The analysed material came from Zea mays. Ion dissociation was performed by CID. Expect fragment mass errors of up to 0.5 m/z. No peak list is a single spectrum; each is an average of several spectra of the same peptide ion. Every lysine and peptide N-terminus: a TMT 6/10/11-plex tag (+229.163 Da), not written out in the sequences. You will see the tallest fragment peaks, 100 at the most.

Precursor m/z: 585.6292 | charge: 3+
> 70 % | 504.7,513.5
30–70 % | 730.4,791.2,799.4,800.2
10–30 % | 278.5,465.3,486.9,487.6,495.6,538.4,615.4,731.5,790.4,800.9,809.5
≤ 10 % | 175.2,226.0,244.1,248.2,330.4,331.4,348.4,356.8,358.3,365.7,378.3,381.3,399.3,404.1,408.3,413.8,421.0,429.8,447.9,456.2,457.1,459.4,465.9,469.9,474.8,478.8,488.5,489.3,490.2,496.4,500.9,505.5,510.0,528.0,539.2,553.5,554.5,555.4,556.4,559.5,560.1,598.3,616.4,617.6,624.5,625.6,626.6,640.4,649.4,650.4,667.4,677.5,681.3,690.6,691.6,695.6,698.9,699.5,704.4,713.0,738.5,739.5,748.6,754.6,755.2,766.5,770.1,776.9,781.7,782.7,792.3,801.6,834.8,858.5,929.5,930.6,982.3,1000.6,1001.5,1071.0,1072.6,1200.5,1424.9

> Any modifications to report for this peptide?
No, none.

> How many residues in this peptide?
Number of residues: 13.

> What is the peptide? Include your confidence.
QEQDQAAAESHRR
Match probability: 0.99
Other contenders: nothing close

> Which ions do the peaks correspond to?
175.2 y1 | 278.5 y4^2 | 330.4 a1 | 358.3 b1 | 378.3 y6^2 | 413.8 y7^2 | 459.4 a2 | 465.3 b6^2 | 487.6 b2 | 488.5 b2 M+1 | 500.9 b7^2 | 513.5 y9^2 | 538.4 y4-17 | 539.2 y4-17 M+1 | 555.4 y4 | 556.4 y4 M+1 | 615.4 b3 | 616.4 b3 M+1 | 667.4 y5-17 | 699.5 y12^2 | 713.0 b11^2 | 730.4 b4 | 731.5 b4 M+1 | 791.2 b12^2 | 809.5 y7-17 | 858.5 b5 | 929.5 b6 | 930.6 b6 M+1 | 1000.6 b7 | 1424.9 b11

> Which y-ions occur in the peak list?
y1, y4, y6, y7, y9 and y12.

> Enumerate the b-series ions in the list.
b1, b2, b3, b4, b5, b6, b7, b11 and b12.